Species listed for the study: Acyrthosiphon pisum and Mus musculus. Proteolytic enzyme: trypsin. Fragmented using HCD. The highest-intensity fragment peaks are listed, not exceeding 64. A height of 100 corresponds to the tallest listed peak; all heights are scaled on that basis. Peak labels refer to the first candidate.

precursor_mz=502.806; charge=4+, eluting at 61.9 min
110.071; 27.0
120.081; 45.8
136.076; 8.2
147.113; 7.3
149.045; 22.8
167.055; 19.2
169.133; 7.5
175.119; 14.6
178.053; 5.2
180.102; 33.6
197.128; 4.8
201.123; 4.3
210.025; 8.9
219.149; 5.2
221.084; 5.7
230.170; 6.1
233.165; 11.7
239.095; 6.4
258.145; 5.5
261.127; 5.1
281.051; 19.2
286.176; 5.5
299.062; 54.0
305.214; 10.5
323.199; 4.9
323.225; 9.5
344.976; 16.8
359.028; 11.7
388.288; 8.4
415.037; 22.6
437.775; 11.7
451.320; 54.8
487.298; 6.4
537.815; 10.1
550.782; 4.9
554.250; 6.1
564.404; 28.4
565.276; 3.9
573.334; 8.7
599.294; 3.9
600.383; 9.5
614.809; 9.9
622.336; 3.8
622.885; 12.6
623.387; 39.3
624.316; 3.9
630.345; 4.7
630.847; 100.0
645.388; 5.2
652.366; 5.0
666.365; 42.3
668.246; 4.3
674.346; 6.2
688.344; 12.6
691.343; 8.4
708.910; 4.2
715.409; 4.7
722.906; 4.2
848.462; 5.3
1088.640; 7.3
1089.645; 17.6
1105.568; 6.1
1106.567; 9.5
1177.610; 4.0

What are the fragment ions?
451.320 y1
564.404 y2
437.775 b5 2+
537.815 b7 2+
573.334 b8 2+
630.847 b9 2+
666.365 b10 2+
722.906 b11 2+
622.336 b9-NH3 2+
305.214 cleaved tag

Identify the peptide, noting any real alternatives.
RK[+304.2071]AVDEAADALLK[+304.2071]
Confidence: near certain

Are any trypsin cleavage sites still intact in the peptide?
2, on the C-terminal side of R1 and K2.

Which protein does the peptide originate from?
MICOS complex subunit Mic60 (Immt, Q8CAQ8, Mus musculus), residues 284 to 296.

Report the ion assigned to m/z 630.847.
The ion observed at m/z 630.847 is b9 2+. It represents the first 9 residues (RKAVDEAAD), charge 2+.